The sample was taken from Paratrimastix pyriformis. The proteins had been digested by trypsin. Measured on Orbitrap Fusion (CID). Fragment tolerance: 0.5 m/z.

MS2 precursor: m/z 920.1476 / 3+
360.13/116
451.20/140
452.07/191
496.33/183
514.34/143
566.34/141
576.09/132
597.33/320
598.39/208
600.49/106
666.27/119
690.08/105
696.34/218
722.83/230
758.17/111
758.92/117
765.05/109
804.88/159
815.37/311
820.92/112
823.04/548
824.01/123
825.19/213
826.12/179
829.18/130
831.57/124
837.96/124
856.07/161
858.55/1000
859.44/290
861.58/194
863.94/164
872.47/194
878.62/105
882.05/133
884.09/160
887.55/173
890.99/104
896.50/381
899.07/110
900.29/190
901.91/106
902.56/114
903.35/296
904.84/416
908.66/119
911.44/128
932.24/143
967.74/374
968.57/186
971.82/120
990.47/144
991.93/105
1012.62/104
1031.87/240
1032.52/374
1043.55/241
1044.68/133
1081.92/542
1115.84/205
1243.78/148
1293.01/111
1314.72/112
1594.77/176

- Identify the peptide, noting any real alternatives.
  - (+229.16)-VGQPHLEPDELAEAFAEVPEPVR (99%)

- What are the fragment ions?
  597.33  y5
696.34  y6
896.50  y8
1043.55  y9
1314.72  y12
514.34  b3
861.58  b6
990.47  b7
666.27  b10^2+
722.83  b11^2+
823.04  b13^2+
858.55  b14^2+
932.24  b15^2+
967.74  b16^2+
1032.52  b17^2+
1081.92  b18^2+
496.33  b3-H2O
1044.68  y9 iso1

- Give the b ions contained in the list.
  b3, b6, b7, b10, b11, b13, b14, b15, b16, b17 and b18.

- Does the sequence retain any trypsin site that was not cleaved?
  Zero missed sites.